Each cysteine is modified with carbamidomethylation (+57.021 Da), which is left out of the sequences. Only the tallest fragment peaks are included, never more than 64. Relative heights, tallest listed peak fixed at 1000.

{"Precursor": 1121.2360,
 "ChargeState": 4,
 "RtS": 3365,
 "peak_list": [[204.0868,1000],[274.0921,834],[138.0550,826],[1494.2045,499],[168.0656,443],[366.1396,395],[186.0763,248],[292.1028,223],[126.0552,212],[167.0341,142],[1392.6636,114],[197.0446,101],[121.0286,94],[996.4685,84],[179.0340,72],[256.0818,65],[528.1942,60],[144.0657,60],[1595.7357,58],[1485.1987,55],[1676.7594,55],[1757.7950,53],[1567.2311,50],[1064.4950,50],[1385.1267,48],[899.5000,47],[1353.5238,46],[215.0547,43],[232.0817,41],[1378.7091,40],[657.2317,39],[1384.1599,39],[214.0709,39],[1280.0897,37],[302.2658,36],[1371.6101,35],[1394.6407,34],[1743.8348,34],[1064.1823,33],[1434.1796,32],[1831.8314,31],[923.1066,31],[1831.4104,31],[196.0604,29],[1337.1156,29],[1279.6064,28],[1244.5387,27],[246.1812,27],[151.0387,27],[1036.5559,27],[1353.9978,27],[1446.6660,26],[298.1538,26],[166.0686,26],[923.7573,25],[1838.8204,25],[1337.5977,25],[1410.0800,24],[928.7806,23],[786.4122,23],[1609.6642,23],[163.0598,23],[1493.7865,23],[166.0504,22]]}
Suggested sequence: WKDGSIVIHNLDYSDNGTFTCDVK plus an N-glycan near 1696 Da; its composition is open, taking the precursor as the M+2 isotope peak
Estimated probability: 90%
Other candidates: none
Interpreted peaks:
138.0550	oxonium HexNAc fragment
144.0657	oxonium HexNAc fragment
168.0656	oxonium HexNAc-2H2O
186.0763	oxonium HexNAc-H2O
204.0868	oxonium HexNAc
246.1812	y2
298.1538	b2-17
366.1396	oxonium HexHexNAc
528.1942	oxonium Hex2HexNAc
786.4122	b7
899.5000	b8
996.4685	Y1(3+)
1036.5559	b9
1378.7091	b12
1567.2311	Y1+Fuc(2+)
1595.7357	Y2(2+)
1676.7594	Y3(2+)
1743.8348	b15
1757.7950	Y4(2+)
1838.8204	Y5(2+)

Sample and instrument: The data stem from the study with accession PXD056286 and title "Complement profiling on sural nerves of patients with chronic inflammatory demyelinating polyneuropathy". Taxonomy: Homo sapiens. Conditions of this sample: material: sural nerve. Proteins were digested with trypsin. These are HCD spectra acquired on Q Exactive HF.